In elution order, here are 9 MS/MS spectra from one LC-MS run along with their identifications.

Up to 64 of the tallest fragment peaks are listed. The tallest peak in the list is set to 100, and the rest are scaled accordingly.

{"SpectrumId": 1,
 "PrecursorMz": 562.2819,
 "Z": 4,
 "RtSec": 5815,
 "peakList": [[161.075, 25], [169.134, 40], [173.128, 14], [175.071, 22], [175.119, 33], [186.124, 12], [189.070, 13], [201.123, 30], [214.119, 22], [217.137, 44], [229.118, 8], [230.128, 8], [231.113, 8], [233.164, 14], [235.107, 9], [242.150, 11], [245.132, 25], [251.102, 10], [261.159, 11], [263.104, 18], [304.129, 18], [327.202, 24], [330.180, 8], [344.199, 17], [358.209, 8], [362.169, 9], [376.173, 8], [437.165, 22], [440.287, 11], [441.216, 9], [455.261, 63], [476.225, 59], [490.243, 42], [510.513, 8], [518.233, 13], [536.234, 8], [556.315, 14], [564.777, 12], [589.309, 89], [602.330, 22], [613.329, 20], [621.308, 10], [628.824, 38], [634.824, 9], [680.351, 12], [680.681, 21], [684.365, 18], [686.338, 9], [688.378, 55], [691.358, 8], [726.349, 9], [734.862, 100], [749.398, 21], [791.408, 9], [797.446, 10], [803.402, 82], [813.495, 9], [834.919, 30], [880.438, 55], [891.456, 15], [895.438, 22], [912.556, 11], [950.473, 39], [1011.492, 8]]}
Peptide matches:
1. GMQFLSIPDKYYDNLRER at M+1, probability 0.98
Explained intensity: 25%
Neutral mass: 2245.098 Da (M+1 peak)
Order not shown by the fragments: G1-M2, Q3-F4, Y11-D13, N14-E17
Annotation: a2+ 161.08 | y1+ 175.12 | b2+ 189.07 | y5++ 344.20 | y11+++ 490.24 | y4-NH3+ 556.32 | y8++ 564.78 | y9++ 628.82 | y10++ 686.34 | y11-NH3++ 726.35 | y11++ 734.86 | y12++ 791.41 | y13++ 834.92 | y14++ 891.46

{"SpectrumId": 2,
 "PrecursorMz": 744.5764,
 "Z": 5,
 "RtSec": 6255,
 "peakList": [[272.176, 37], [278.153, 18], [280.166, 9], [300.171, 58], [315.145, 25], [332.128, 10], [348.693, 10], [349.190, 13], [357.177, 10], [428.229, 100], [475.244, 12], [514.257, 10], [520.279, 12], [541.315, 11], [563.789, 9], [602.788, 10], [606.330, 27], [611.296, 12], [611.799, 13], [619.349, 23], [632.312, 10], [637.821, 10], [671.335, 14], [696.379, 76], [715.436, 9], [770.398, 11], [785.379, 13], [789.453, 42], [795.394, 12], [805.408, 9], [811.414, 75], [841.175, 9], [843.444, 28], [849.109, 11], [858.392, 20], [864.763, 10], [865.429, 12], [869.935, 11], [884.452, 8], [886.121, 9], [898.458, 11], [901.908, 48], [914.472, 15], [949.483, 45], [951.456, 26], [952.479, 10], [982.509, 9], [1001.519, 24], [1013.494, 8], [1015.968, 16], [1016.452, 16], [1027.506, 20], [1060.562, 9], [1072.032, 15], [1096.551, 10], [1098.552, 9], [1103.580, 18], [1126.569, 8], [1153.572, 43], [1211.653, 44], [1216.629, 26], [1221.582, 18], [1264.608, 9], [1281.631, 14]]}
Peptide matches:
1. IENPKTSQEVFVMAPHSKDPSIQGFC[Carbamidomethyl]GIVEIMK at M+2, probability 0.90
Explained intensity: 27%
Neutral mass: 3717.846 Da (M+2 peak)
Order not shown by the fragments: I1-N3, P4-S7, F11-A14, P15-I22, G27-I28, E30-I31, M32-K33
Annotation: y2+ 278.15 | b3+ 357.18 | y8++ 475.24 | b9++ 514.26 | y4+ 520.28 | b10++ 563.79 | y5+ 619.35 | y11-H2O++ 632.31 | internal PKTSQE 671.34 | b7+ 770.40 | y7+ 789.45 | b8+ 898.46 | y8+ 949.48 | b9+ 1027.51 | y19++ 1072.03 | y9+ 1096.55 | y20-H2O++ 1098.55 | b10+ 1126.57 | y10+ 1153.57 | y11-NH3+ 1264.61 | y11+ 1281.63

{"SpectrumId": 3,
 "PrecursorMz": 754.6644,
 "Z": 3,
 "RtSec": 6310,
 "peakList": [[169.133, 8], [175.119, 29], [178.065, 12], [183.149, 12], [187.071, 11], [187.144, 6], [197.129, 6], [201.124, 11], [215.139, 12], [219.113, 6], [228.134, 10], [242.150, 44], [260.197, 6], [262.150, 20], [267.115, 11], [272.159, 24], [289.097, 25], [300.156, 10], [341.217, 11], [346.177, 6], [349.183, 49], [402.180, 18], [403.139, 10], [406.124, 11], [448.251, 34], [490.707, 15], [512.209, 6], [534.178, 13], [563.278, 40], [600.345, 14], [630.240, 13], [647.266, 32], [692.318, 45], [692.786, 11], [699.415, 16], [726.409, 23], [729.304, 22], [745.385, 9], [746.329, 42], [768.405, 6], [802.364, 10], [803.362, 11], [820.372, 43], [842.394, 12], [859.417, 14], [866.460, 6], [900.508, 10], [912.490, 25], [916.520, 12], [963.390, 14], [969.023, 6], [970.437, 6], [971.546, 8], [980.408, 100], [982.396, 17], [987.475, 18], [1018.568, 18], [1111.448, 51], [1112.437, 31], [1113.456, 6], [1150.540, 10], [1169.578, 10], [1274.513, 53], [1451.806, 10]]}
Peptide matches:
1. MNC[Carbamidomethyl]QLVLQYMC[Carbamidomethyl]QEDVSSR at M+1, probability 0.99
Explained intensity: 68%
Neutral mass: 2260.971 Da (M+1 peak)
Order not shown by the fragments: M1-C3
Annotation: y1+ 175.12 | internal QL 242.15 | y2+ 262.15 | internal C[Carbamidomethyl]Q 289.10 | internal QLV 341.22 | y3+ 349.18 | y7-NH3++ 402.18 | internal NC[Carbamidomethyl]Q 403.14 | b3+ 406.12 | y4+ 448.25 | y8++ 490.71 | b4+ 534.18 | y5+ 563.28 | b5-NH3+ 630.24 | b5+ 647.27 | y6+ 692.32 | y11-H2O++ 692.79 | b6-NH3+ 729.30 | b6+ 746.33 | y7-H2O+ 802.36 | y7-NH3+ 803.36 | y7+ 820.37 | b7-NH3+ 842.39 | b7+ 859.42 | y8-NH3+ 963.39 | b8-NH3+ 970.44 | y8+ 980.41 | b8+ 987.48 | y9+ 1111.45 | b9+ 1150.54 | y10+ 1274.51

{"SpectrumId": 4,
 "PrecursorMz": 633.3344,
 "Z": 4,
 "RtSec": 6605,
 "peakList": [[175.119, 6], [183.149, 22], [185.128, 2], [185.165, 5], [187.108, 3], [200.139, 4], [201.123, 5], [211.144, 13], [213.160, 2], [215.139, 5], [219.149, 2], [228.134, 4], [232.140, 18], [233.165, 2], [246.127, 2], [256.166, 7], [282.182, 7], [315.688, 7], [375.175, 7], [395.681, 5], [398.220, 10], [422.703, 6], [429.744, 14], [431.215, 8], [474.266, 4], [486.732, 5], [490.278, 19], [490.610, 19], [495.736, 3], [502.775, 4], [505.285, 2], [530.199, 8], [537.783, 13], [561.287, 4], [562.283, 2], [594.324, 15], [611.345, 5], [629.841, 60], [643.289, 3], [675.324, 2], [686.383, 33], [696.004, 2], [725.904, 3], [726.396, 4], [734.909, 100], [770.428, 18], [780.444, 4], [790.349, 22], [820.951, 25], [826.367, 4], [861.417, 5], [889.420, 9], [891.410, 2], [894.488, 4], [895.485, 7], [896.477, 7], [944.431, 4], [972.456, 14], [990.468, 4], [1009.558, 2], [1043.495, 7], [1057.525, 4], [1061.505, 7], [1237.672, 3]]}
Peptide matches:
1. FIHYNDVTAPLALTDLDRLEGR at M+1, probability 0.99
Explained intensity: 83%
Neutral mass: 2529.308 Da (M+1 peak)
Order not shown by the fragments: F1-H3, T14-D15, L16-D17, L19-E20
Annotation: y1+ 175.12 | internal PL-CO 183.15 | internal LA 185.13 | internal VT 201.12 | internal PL 211.14 | internal LT 215.14 | y2+ 232.14 | a2+ 233.17 | internal APL 282.18 | y5++ 315.69 | b6++ 395.68 | b3+ 398.22 | y7++ 429.74 | y4+ 474.27 | b8-H2O++ 486.73 | y13+++ 490.28 | y13+++ isotope 490.61 | b8++ 495.74 | internal HYND 530.20 | y9++ 537.78 | b4+ 561.29 | y10++ 594.32 | y11++ 629.84 | b5+ 675.32 | y12++ 686.38 | y13-H2O++ 725.90 | y13-NH3++ 726.40 | y13++ 734.91 | y14++ 770.43 | b6+ 790.35 | y15++ 820.95 | b7+ 889.42 | b8-H2O+ 972.46 | b8+ 990.47 | b9-H2O+ 1043.50 | y9-NH3+ 1057.53 | b9+ 1061.51

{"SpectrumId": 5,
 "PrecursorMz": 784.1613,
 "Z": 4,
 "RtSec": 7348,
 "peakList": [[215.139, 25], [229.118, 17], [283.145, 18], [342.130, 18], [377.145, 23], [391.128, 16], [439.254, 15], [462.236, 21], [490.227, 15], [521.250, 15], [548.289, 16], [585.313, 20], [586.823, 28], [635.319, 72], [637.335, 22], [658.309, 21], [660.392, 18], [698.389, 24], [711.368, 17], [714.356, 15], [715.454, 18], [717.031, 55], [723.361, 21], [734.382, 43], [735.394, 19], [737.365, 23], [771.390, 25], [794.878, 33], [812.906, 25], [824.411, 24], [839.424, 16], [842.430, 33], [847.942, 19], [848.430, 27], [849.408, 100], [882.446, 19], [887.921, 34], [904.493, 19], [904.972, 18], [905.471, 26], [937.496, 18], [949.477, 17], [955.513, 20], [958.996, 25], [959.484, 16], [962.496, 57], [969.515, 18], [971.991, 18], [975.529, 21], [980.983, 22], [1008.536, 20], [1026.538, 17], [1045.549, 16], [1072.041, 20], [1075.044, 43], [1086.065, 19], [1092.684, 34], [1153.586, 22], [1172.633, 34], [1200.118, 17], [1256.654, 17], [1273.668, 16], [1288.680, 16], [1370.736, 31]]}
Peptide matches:
1. GFGDISAALASNHALHSLPTPLIDVSQC[Carbamidomethyl]IK at M+1, probability 0.90
Explained intensity: 38%
Neutral mass: 3132.616 Da (M+1 peak)
Order not shown by the fragments: G1-D4, S6-L18, P21-L22, Q27-K30
Annotation: b4+ 377.15 | internal PLID 439.25 | a5+ 462.24 | b5+ 490.23 | y4+ 548.29 | y10++ 586.82 | y5+ 635.32 | y11++ 637.34 | y6+ 734.38 | y7+ 849.41 | y17-H2O++ 937.50 | y8+ 962.50 | b20-H2O++ 971.99 | b20++ 980.98 | b22++ 1086.07 | y10+ 1172.63 | b24++ 1200.12 | y11-NH3+ 1256.65 | y11+ 1273.67 | y12+ 1370.74

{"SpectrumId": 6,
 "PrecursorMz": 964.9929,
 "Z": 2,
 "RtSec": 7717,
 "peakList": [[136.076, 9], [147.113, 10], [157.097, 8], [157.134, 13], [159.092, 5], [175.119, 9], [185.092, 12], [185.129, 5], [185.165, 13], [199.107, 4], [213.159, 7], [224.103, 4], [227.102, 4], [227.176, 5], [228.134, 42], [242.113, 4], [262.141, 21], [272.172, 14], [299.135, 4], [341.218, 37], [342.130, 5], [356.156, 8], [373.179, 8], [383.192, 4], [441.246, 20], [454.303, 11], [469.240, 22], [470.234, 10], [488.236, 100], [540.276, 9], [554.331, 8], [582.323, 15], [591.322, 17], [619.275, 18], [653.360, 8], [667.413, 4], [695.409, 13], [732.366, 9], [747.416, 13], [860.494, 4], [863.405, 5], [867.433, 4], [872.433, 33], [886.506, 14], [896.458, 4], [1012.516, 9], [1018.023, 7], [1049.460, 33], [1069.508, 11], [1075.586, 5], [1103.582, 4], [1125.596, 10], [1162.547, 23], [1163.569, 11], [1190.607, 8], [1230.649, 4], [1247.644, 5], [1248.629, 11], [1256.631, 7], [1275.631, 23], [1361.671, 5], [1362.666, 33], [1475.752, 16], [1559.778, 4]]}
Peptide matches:
1. ALPSGGGILLGEMLMPEDK at M+1, probability 0.99
Explained intensity: 58%
Neutral mass: 1927.971 Da (M+1 peak)
Order not shown by the fragments: A1-L2, P3-S4, G11-E12, P16-E17
Annotation: y1+ 147.11 | internal PS-CO 157.10 | a2+ 157.13 | internal PS 185.09 | b2+ 185.13 | internal PE-CO 199.11 | internal PSG-H2O 224.10 | internal PE 227.10 | internal IL 227.18 | internal GGI 228.13 | internal PSG 242.11 | y2+ 262.14 | internal PSGG 299.14 | internal GGIL 341.22 | internal PED 342.13 | internal PSGGG 356.16 | internal PSGGGI 469.24 | y4+ 488.24 | b7+ 540.28 | y5+ 619.28 | b8+ 653.36 | y6+ 732.37 | y7+ 863.41 | y17++ 872.43 | y9+ 1049.46 | y10+ 1162.55 | y11+ 1275.63 | y15+ 1559.78

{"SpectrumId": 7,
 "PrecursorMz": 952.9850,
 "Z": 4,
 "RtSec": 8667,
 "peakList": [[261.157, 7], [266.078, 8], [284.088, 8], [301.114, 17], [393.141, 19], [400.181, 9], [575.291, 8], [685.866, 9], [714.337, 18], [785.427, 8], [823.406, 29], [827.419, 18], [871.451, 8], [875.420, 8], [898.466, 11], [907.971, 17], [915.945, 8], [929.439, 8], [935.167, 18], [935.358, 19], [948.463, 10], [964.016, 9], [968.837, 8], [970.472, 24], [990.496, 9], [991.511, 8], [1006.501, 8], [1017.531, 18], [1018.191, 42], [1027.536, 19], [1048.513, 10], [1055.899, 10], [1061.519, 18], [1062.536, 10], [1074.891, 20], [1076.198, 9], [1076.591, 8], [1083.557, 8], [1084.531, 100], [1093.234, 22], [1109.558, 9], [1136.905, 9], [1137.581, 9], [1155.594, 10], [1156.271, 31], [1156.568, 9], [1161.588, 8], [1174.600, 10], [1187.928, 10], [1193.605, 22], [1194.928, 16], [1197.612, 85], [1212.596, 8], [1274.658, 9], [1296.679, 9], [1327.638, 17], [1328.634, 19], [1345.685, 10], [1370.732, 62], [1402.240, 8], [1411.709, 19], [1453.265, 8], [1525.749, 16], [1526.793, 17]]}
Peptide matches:
1. DINGEGGIFTLDDLKEYIAGDAKPVIAYLGHMNGAK at M+3, probability 0.85
Explained intensity: 23%
Neutral mass: 3807.911 Da (M+3 peak)
Order not shown by the fragments: D1-G4, G6-I8, F9-K15, E16-A19, G20-D21, A22-K23, P24-V25, G30-K36
Annotation: internal NGE 301.11 | b4+ 400.18 | y13++ 685.87 | y7+ 714.34 | y15++ 785.43 | y8+ 827.42 | y17++ 871.45 | y18-NH3++ 898.47 | y9+ 990.50 | y28+++ 1017.53 | y10+ 1061.52 | y31+++ 1093.23 | y21++ 1109.56 | y11+ 1174.60 | y13+ 1370.73

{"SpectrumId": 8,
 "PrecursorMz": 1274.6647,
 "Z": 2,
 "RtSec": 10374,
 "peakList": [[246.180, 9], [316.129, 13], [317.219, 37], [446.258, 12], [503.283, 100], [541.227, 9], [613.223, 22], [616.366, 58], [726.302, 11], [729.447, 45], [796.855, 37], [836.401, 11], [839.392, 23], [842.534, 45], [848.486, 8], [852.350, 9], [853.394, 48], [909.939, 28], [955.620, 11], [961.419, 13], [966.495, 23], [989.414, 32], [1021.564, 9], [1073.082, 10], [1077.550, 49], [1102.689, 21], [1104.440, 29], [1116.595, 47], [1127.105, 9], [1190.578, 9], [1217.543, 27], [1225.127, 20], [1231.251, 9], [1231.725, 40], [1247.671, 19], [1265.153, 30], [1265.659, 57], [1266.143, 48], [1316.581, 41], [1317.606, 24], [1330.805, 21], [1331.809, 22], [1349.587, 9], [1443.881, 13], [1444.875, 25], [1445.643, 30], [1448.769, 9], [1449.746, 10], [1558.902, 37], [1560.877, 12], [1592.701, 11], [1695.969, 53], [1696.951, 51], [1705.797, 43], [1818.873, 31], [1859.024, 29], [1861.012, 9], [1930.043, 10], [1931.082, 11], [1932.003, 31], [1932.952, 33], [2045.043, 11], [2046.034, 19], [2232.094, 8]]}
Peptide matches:
1. WESSQAYHDLVEFILLLGEAVK at M+1, probability 0.99
Explained intensity: 72%
Neutral mass: 2547.315 Da (M+1 peak)
Order not shown by the fragments: W1-E2, S4-Q5, V21-K22
Annotation: y2+ 246.18 | b2+ 316.13 | y3+ 317.22 | y4+ 446.26 | y5+ 503.28 | y6+ 616.37 | y7+ 729.45 | b13++ 796.86 | y8+ 842.53 | y15++ 848.49 | b7+ 852.35 | b14++ 853.39 | b15++ 909.94 | y9+ 955.62 | a8+ 961.42 | b16++ 966.50 | b8+ 989.41 | y19++ 1073.08 | y10+ 1102.69 | b9+ 1104.44 | y20++ 1116.60 | b10+ 1217.54 | y11+ 1231.73 | precursor-H2O++ 1265.15 | precursor-NH3++ 1265.66 | b11+ 1316.58 | y12+ 1330.81 | y12+ isotope 1331.81 | y13+ 1443.88 | y13+ isotope 1444.88 | b12+ 1445.64 | y14+ 1558.90 | b13+ 1592.70 | y15+ 1695.97 | b14+ 1705.80 | b15+ 1818.87 | y16+ 1859.02 | y17+ 1930.04 | b17+ 2045.04 | b17+ isotope 2046.03

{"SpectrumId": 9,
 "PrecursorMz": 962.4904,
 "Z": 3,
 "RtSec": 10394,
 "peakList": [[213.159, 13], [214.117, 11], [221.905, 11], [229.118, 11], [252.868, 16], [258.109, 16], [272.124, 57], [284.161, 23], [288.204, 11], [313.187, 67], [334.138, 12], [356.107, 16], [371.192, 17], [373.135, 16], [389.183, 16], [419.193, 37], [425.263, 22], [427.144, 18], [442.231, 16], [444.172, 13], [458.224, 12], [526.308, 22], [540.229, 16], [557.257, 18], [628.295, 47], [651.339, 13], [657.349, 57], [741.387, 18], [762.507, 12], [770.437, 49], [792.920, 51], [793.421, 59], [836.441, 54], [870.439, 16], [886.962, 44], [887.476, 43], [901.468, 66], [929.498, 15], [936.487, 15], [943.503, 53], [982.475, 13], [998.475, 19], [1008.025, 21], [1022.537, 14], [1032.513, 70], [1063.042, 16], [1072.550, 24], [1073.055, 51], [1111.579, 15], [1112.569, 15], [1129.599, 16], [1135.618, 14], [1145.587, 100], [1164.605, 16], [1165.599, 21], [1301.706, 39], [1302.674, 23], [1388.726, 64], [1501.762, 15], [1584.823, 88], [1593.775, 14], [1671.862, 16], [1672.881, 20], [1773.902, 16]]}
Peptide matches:
1. IAQEDALQ[Deamidated]ELTSPVSGVIMMLMTHLR at M+1, probability 0.85
Explained intensity: 71%
Neutral mass: 2884.449 Da (M+1 peak)
Order not shown by the fragments: I1-Q3, P13-V14, G16-V17, L25-R26
Annotation: internal VI 213.16 | internal QE 258.11 | internal SPV 284.16 | y2+ 288.20 | b3+ 313.19 | internal SPVS 371.19 | internal QED 373.14 | y3+ 425.26 | b4+ 442.23 | internal AQED 444.17 | y4+ 526.31 | b5-NH3+ 540.23 | b5+ 557.26 | b6+ 628.30 | y11++ 651.34 | y5+ 657.35 | b7+ 741.39 | y6+ 770.44 | y14++ 792.92 | y14++ isotope 793.42 | y15++ 836.44 | y16++ 886.96 | y7+ 901.47 | y17++ 943.50 | y18++ 1008.03 | y8+ 1032.51 | y19++ 1072.55 | y19++ isotope 1073.06 | b10+ 1112.57 | y9+ 1145.59 | y21++ 1164.61 | y11+ 1301.71 | y12+ 1388.73 | y14+ 1584.82 | y15+ 1671.86

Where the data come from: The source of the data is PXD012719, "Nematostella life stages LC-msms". Species: Nematostella vectensis. Digested with trypsin. Setup: Q Exactive, HCD.